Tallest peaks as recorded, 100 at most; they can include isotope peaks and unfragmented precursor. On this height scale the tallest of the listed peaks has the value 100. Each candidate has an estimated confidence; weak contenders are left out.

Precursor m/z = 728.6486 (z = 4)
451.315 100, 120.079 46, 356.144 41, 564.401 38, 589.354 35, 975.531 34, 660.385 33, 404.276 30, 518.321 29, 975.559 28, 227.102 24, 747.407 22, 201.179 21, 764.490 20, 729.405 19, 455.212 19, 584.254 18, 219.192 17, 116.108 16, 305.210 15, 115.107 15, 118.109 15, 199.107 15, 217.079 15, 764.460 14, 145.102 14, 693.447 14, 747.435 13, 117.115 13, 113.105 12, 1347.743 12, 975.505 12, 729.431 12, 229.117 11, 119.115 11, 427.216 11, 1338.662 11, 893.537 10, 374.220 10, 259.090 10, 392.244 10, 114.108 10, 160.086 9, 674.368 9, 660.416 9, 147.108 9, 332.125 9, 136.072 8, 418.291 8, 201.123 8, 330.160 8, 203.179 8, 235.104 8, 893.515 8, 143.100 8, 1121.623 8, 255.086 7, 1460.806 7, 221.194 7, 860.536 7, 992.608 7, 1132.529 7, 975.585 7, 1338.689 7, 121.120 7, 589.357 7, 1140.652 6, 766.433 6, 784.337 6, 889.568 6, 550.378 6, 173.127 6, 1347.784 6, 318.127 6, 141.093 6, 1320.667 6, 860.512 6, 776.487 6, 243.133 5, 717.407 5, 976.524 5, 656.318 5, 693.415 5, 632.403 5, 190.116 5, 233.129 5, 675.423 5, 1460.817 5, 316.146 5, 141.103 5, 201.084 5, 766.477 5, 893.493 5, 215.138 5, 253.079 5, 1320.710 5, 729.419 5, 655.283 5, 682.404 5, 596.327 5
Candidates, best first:
- (itraq8)-VNAASLDFSEILPEEVEAELK(itraq8) - 0.99
Formula: C116[13C]14H211N29[15N]2O43; Calculated monoisotopic mass: 2910.5687 Da; Measured neutral mass: 2910.565 Da; Order taken from the database: F8-E10, P13-E14
Peak labels:
- 451.315: y1
- 564.401: y2
- 693.447: y3
- 764.490: y4
- 893.515: y5
- 992.608: y6
- 1121.623: y7
- 1347.743: y9
- 674.368: y9(2+)
- 1460.817: y10
- 404.276: b1
- 518.321: b2
- 589.357: b3
- 660.385: b4
- 747.435: b5
- 860.512: b6
- 975.531: b7
- 1338.689: b10
- 675.423: y3-H2O
- 975.559: y6-NH3
- 1320.667: b10-H2O
- 632.403: a4
- 356.144: internal PEE
- 455.212: internal PEEV
- 584.254: internal PEEVE
- 305.210: whole tag
- 113.105: reporter
- 114.108: reporter
- 115.107: reporter
- 116.108: reporter
- 117.115: reporter
- 118.109: reporter
- 119.115: reporter
- 121.120: reporter

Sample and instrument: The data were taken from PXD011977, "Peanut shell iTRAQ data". The specimen is from Arachis hypogaea. Recorded for this sample: run type: fraction series; material: shell; extract: high-pH reversed-phase peptide fraction; itraq channels: mixed treatment conditions. Digestion was done with trypsin. Instrument of acquisition: TripleTOF 5600.